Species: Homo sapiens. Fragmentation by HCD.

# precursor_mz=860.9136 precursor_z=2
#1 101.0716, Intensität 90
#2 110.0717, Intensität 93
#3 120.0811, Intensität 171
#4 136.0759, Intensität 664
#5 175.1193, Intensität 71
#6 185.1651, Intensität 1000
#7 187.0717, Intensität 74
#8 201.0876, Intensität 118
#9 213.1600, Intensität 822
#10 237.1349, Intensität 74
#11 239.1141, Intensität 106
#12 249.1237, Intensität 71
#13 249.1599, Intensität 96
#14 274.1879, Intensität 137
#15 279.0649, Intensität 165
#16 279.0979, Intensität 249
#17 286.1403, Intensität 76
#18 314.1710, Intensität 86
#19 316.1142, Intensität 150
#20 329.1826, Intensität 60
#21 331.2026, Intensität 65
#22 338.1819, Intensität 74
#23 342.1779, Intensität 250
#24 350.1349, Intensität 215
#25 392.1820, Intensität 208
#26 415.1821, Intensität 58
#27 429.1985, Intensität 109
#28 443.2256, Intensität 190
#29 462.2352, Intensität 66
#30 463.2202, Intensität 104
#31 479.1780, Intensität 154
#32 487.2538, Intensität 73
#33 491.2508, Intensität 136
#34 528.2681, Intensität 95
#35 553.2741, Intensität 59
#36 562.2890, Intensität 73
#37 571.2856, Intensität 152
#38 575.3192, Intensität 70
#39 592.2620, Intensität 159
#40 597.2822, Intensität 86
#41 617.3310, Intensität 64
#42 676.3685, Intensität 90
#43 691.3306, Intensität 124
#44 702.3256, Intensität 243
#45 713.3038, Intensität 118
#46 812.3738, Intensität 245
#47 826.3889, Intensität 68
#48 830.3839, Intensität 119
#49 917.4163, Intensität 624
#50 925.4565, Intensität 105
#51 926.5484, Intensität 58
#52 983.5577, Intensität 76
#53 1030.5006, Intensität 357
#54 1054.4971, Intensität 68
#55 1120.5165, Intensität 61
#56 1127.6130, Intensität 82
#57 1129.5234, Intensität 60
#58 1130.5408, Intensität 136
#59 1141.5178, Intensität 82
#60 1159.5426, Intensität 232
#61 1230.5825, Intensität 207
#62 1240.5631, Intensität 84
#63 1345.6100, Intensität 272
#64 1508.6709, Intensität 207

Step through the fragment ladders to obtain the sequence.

The 2+ precursor at m/z 860.9136 corresponds to a neutral mass of 1719.813 Da.

y series (read from the C-terminus; start 19.018, water plus a proton):
y 342.1779: +323.1601 = a gap that this step does not resolve
y 443.2256: +101.0477 = T
y 571.2856: +128.0600 = Q
y 702.3256: +131.0400 = M
y 830.3839: +128.0583 = Q
y 917.4163: +87.0324 = S
y 1030.5006: +113.0843 = L/I
y 1159.5426: +129.0420 = E
y 1230.5825: +71.0399 = A
y 1345.6100: +115.0275 = D
y 1508.6709: +163.0609 = Y
From the end of the y ladder to the whole peptide (MH+): 212.15 = possibly L/I + V (order not shown)

Reading the b ions from the N-terminus, with a proton (1.007) as the start:
b2 213.1600: +212.1527 = possibly L/I + V (order not shown)
b4 491.2508: +278.0908 = possibly D + Y, or F + M, or M + M(+15.99) (order not shown)
b5 562.2890: +71.0382 = A
b6 691.3306: +129.0416 = E

What the steps support is [212.1527]YDAELSQMQT[323.1601]; they leave the rest open. L stands for leucine or isoleucine, which have the same mass.

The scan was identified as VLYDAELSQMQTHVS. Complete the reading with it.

The gap of 212.1527 is VL, calculated 212.152.
The gap of 323.1601 is HVS, calculated 323.159.
Whole peptide: calculated 1719.814 Da, measured 1719.813.

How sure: 0.99
Fragment annotation: 185.1651 = a2, 213.1600 = b2, 136.0759 = immonium Y, 917.4163 = y8, 1030.5006 = y9, 1345.6100 = y12, 342.1779 = y3, 279.0979 = internal YD, 812.3738 = y7-H2O, 702.3256 = y6, 1159.5426 = y10, 350.1349 = internal YDA, 392.1820 = internal LYD, 1508.6709 = y13, 1230.5825 = y11, 443.2256 = y4, 479.1780 = internal YDAE, 571.2856 = y5, 316.1142 = internal DAE, 491.2508 = b4, 691.3306 = b6, 830.3839 = y7, 201.0876 = internal AE, 429.1985 = internal DAEL, 239.1141 = internal TH, 463.2202 = internal LYDA, 110.0717 = immonium H, 101.0716 = immonium Q, 314.1710 = internal AEL, 187.0717 = internal DA, 237.1349 = internal HV, 338.1819 = internal THV, 562.2890 = b5, 329.1826 = internal LSQ, 553.2741 = y5-H2O